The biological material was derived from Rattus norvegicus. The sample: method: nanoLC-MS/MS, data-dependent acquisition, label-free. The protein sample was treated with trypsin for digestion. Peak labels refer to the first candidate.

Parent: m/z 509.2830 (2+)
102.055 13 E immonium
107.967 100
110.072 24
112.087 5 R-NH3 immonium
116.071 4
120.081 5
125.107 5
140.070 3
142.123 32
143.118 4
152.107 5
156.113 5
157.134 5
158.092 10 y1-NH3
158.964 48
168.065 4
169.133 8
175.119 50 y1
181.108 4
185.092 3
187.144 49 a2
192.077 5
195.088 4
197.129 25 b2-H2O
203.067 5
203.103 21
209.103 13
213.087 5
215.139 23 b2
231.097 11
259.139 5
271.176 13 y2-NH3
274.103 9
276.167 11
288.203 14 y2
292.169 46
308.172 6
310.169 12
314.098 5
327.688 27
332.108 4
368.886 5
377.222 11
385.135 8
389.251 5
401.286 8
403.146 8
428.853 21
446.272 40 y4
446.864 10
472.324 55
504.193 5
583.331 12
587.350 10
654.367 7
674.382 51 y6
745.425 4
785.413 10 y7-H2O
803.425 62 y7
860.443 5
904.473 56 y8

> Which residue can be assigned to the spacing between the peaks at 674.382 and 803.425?
A gap of 129.043 fits glutamate (E), residue mass 129.043.

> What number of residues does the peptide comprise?
Its length is 9 residues.

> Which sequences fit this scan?
LTEN(deam)LSALR, 95%

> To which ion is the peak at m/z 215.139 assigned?
Ion: b2. m/z: 215.139. Corresponds to the first 2 residues (LT), charge 1+.